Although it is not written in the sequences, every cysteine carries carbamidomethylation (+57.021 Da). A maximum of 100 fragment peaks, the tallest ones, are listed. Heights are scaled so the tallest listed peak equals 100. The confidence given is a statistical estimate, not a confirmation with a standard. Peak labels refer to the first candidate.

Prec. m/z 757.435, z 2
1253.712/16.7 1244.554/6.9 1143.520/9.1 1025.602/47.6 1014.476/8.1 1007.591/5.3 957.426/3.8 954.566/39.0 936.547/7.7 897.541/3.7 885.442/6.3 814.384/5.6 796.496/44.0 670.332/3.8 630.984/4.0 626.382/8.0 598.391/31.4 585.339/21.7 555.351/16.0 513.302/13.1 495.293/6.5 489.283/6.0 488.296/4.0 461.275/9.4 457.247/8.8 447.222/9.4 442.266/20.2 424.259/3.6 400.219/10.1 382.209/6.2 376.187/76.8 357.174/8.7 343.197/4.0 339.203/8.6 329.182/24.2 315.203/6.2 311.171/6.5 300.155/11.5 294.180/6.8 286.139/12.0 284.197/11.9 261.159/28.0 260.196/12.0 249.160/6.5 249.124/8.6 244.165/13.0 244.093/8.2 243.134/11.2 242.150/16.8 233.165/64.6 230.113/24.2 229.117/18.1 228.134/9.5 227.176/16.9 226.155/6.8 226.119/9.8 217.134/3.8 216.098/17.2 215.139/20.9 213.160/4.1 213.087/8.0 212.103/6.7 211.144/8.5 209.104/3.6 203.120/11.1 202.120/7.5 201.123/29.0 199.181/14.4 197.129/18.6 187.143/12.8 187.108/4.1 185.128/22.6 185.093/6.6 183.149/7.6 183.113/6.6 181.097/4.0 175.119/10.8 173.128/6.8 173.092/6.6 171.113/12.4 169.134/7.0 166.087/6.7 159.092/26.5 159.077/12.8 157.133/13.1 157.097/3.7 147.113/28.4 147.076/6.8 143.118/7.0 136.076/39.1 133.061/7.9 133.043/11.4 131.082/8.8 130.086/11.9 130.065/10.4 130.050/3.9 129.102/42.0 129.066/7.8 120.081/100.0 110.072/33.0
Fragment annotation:
147.113 y1
260.196 y2
598.391 y5
796.496 y7
897.541 y8
954.566 y9
1025.602 y10
513.302 y10^2+
1253.712 y12
261.159 b2
376.187 b3
129.102 y1-H2O
130.086 y1-NH3
936.547 y9-H2O
1007.591 y10-H2O
233.165 a2
212.103 int AGT-H2O
230.113 int AGT
242.150 int IAG
300.155 int DIA
339.203 int PQI
343.197 int IAGT
357.174 int DIAG
120.081 imm F
Top hit: FIDIAGTPTPQILK, secure
Mods: none
Molecular formula: C71H116N16O20
Calculated monoisotopic mass: 1512.8552 Da
Intensity explained: 45%
Backbone bonds with an ion: 9 of 13

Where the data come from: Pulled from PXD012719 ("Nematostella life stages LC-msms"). Sample organism: Nematostella vectensis. The protease used was trypsin. Spectra from Q Exactive. The software merged each recognised isotope cluster into one peak at charge 1.